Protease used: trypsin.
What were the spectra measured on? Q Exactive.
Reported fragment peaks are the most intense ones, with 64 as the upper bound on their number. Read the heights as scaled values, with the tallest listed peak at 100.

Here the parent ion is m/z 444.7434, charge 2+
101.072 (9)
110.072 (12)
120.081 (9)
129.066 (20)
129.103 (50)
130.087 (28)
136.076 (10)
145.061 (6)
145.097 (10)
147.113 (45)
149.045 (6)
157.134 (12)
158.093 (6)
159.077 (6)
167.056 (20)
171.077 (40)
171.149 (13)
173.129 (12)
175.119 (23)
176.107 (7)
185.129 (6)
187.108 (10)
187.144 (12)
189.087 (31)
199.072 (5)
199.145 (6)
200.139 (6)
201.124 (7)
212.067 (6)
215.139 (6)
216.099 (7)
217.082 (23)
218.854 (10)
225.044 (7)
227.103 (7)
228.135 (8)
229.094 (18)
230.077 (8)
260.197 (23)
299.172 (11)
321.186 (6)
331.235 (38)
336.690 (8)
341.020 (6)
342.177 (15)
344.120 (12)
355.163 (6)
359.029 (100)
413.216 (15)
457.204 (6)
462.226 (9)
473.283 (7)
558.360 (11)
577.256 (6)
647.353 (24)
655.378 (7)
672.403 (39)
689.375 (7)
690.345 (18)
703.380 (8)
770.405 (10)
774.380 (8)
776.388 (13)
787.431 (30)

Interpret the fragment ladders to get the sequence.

The precursor ion at m/z 444.7434 carries charge 2+, so its neutral mass is 887.472 Da.

y series, read from the C-terminus, starting from water plus a proton (19.018):
y1 147.113: +128.095 = K
y2 260.197: +113.084 = L/I
y3 331.235: +71.038 = A
y5 558.360: +227.125 = maybe A + R, or L/I + N, or Q + V; order not shown
y6 672.403: +114.043 = N
y7 787.431: +115.028 = D
From the last y ion to the whole peptide (MH+): 101.05 = T

So far the sequence reads TDN[227.125 Da]ALK, with masses in place of the unread parts. Read L as L or I.

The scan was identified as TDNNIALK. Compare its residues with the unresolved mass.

227.125 = NI (calculated 227.127)
Calculated mass 887.471 Da; observed 887.472 Da.

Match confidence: almost certain, 99%
Peak labels: 147.113: y1 +K, 260.197: y2 +L, 331.235: y3 +A, 558.360: y5 +NI, 672.403: y6 +N, 787.431: y7 +D, 217.082: b2 +TD, 129.103: y1-H2O, 130.087: y1-NH3, 655.378: y6-NH3, 770.405: y7-NH3, 199.072: b2-H2O, 189.087: a2, 299.172: internal-NIA, 342.177: internal-NNI, 344.120: internal-DNN, 413.216: internal-NNIA, 457.204: internal-DNNI